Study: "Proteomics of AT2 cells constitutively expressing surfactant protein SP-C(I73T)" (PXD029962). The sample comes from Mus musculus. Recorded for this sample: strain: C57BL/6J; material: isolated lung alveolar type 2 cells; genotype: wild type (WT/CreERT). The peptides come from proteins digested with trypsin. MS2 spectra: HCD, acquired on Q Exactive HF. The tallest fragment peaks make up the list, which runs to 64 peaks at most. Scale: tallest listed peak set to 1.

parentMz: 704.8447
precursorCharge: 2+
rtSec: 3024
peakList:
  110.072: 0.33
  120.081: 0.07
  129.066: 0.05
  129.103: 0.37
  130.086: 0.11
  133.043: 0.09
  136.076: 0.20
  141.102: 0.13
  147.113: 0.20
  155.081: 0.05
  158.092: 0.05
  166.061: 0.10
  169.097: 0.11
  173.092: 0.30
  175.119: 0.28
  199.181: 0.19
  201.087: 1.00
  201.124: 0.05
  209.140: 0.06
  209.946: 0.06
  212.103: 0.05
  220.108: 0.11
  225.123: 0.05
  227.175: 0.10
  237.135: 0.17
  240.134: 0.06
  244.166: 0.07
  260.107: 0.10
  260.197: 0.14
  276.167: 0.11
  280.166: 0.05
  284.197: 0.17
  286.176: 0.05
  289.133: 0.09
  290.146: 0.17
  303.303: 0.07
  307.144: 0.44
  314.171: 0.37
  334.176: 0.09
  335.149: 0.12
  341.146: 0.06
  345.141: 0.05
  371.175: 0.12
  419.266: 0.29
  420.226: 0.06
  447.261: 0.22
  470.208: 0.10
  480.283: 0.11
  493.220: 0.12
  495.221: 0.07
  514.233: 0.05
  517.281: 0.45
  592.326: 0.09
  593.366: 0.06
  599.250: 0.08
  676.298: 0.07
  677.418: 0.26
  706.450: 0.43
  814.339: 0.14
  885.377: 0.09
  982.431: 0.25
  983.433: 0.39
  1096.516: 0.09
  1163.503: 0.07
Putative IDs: {"AEILPASGAEYC[Carbamidomethyl]K": "confident, 99%"}
Mods: carbamidomethylation on C12
Mass error: +3.1 ppm
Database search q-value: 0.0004
Protein match: Trafficking protein particle complex subunit 10 (Trappc10, Q3TLI0)
Position in protein: 1062-1074
Taxon: Mus musculus
Explained peaks: y1+ = 147.11; y2+ = 307.14; y3+ = 470.21; y4+ = 599.25; y7+ = 814.34; y8+ = 885.38; y9+ = 982.43; b2+ = 201.09; b3+ = 314.17; y1-H2O+ = 129.10; y1-NH3+ = 130.09; y2-H2O+ = 289.13; a2+ = 173.09; a3+ = 286.18; SGAE internal = 345.14; Imm-C(cam) = 133.04; Imm-Y = 136.08